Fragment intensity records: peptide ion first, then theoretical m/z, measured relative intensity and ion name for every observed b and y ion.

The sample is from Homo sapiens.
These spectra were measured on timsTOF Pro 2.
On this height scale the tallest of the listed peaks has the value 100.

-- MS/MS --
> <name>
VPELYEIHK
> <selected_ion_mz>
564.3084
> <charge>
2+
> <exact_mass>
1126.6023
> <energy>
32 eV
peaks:
  526.30 / 100 (y(4)+)
  689.36 / 99 (y(5)+)
  731.36 / 42 (b(6)+)
  802.45 / 62 (y(6)+)
  844.45 / 45 (b(7)+)
  931.49 / 29 (y(7)+)
  1028.54 / 37 (y(8)+)

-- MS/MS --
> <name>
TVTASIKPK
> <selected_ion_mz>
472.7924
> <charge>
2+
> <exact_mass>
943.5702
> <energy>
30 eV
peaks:
  372.26 / 36 (y(3)+)
  485.34 / 40 (y(4)+)
  572.38 / 77 (y(5)+)
  643.41 / 73 (y(6)+)
  744.46 / 100 (y(7)+)
  843.53 / 29 (y(8)+)

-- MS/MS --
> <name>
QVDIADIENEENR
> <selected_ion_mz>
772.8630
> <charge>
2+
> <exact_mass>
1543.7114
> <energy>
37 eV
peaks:
  456.25 / 100 (b(4)+)
  527.28 / 61 (b(5)+)
  547.25 / 47 (y(4)+)
  642.31 / 24 (b(6)+)
  661.29 / 50 (y(5)+)
  755.39 / 45 (b(7)+)
  790.33 / 85 (y(6)+)
  903.42 / 41 (y(7)+)
  1018.44 / 46 (y(8)+)
  1089.48 / 78 (y(9)+)
  1317.59 / 38 (y(11)+)

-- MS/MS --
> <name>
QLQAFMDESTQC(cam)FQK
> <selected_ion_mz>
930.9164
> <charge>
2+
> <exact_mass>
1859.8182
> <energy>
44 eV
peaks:
  441.25 / 74 (b(4)+)
  582.27 / 100 (y(4)+)
  588.31 / 44 (b(5)+)
  710.33 / 51 (y(5)+)
  811.38 / 51 (y(6)+)
  898.41 / 93 (y(7)+)
  963.42 / 57 (b(8)+)
  1027.45 / 71 (y(8)+)
  1050.46 / 18 (b(9)+)
  1142.48 / 59 (y(9)+)
  1273.52 / 38 (y(10)+)
  1420.59 / 18 (y(11)+)
  1619.68 / 7 (y(13)+)

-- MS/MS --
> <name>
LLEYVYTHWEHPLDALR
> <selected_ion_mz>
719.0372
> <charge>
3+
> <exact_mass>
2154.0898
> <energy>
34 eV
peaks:
  356.22 / 51 (b(3)+)
  359.24 / 51 (y(3)+)
  519.28 / 55 (b(4)+)
  587.35 / 56 (y(5)+)
  618.35 / 73 (b(5)+)
  637.33 / 20 (y(10)++)
  684.40 / 77 (y(6)+)
  687.85 / 100 (y(11)++)
  736.35 / 27 (b(11)++)
  769.38 / 65 (y(12)++)
  818.92 / 95 (y(13)++)
  821.46 / 41 (y(7)+)
  898.94 / 37 (b(14)++)
  900.45 / 80 (y(14)++)
  950.51 / 80 (y(8)+)
  964.97 / 94 (y(15)++)
  991.00 / 49 (b(16)++)
  1021.51 / 49 (y(16)++)
  1136.58 / 41 (y(9)+)
  1374.69 / 24 (y(11)+)

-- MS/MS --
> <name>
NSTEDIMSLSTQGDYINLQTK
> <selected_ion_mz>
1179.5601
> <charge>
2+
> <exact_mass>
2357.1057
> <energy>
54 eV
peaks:
  376.22 / 100 (y(3)+)
  432.17 / 66 (b(4)+)
  547.20 / 87 (b(5)+)
  603.35 / 30 (y(5)+)
  660.28 / 86 (b(6)+)
  716.43 / 24 (y(6)+)
  791.32 / 79 (b(7)+)
  878.36 / 71 (b(8)+)
  879.49 / 77 (y(7)+)
  991.44 / 25 (b(9)+)
  994.52 / 38 (y(8)+)
  1051.54 / 82 (y(9)+)
  1078.47 / 99 (b(10)+)
  1179.60 / 66 (y(10)+)
  1280.65 / 48 (y(11)+)
  1367.68 / 56 (y(12)+)
  1480.76 / 72 (y(13)+)

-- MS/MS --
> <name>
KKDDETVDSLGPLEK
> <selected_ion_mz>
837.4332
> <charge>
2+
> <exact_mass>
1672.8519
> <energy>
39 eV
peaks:
  487.25 / 75 (b(4)+)
  543.31 / 29 (y(5)+)
  616.29 / 75 (b(5)+)
  656.40 / 45 (y(6)+)
  717.34 / 85 (b(6)+)
  743.43 / 100 (y(7)+)
  816.41 / 52 (b(7)+)
  858.46 / 58 (y(8)+)
  931.44 / 76 (b(8)+)
  957.53 / 60 (y(9)+)
  1058.57 / 79 (y(10)+)
  1302.64 / 80 (y(12)+)
  1417.67 / 58 (y(13)+)